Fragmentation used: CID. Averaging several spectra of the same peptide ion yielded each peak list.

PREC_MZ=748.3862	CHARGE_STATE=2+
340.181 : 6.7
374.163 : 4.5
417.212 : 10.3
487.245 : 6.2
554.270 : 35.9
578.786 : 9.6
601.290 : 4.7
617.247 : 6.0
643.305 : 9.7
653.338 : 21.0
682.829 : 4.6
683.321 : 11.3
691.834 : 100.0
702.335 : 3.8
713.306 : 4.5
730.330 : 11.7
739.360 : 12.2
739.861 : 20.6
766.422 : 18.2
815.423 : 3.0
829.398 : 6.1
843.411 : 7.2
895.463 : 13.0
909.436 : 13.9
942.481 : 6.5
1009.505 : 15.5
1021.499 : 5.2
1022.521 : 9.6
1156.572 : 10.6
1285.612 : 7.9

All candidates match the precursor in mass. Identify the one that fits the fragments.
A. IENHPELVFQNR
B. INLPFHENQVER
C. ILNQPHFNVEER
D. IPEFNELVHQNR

Option D. The matched b and y ions number 2 for A, 1 for B, 1 for C and 17 for D.

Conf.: 99%
Peak annotations: 691.834: y11++ | 554.270: y4 | 653.338: y5 | 739.861: prec-NH3++ | 766.422: y6 | 1009.505: y8 | 895.463: y7 | 739.360: prec-H2O++ | 730.330: b6 | 683.321: y11-NH3++ | 1156.572: y9 | 417.212: y3 | 643.305: y10++ | 578.786: y9++ | 1285.612: y10 | 843.411: b7 | 340.181: b3 | 942.481: b8 | 487.245: b4 | 617.247: internal PEFNE | 601.290: b5 | 682.829: y11-H2O++ | 374.163: internal PEF | 713.306: b6-NH3 | 702.335: a6 | 815.423: a7